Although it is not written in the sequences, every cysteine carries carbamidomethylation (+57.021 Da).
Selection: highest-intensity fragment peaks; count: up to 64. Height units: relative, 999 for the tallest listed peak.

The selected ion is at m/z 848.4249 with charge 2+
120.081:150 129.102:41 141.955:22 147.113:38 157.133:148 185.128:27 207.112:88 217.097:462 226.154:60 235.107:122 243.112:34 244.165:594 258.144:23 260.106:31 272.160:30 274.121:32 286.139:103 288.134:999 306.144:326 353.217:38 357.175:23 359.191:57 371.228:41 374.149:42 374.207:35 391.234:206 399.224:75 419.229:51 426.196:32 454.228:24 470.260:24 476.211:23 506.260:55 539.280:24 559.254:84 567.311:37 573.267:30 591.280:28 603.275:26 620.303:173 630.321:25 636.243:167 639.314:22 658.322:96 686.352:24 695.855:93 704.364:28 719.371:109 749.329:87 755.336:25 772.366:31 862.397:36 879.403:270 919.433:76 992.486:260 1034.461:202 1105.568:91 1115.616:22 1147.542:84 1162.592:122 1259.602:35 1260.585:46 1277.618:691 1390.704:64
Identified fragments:
147.113 y1 +K
244.165 y2 +P
359.191 y3 +D
506.260 y4 +F
620.303 y5 +N
719.371 y6 +V
879.403 y7 +C
992.486 y8 +L
1105.568 y9 +L
1162.592 y10 +G
1277.618 y11 +N(deam)
639.314 y11++
1390.704 y12 +I
695.855 y12++
235.107 b2 +FS
306.144 b3 +A
419.229 b4 +I
591.280 b6 +N(deam)G
704.364 b7 +L
129.102 y1-H2O
226.154 y2-H2O
603.275 y5-NH3
1259.602 y11-H2O
1260.585 y11-NH3
217.097 b2-H2O
288.134 b3-H2O
573.267 b6-H2O
686.352 b7-H2O
207.112 a2
391.234 a4
157.133 internal-AI-CO
185.128 internal-AI
260.106 internal-CV
272.160 internal-SAI
274.121 internal-LC
286.139 internal-IN(deam)G
357.175 internal-AIN(deam)G
374.149 internal-CVN
399.224 internal-IN(deam)GL
476.211 internal-VNFD
120.081 imm F
Rank 1: FSAIN(deam)GLLCVNFDPK
Match confidence: 99%
Other candidates: none
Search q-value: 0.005
Measured neutral mass: 1694.835 Da
Residues whose order the peaks leave open: F1-S2

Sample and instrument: Instrument: Orbitrap Fusion ETD, HCD. These are synthetic peptides, not a digest.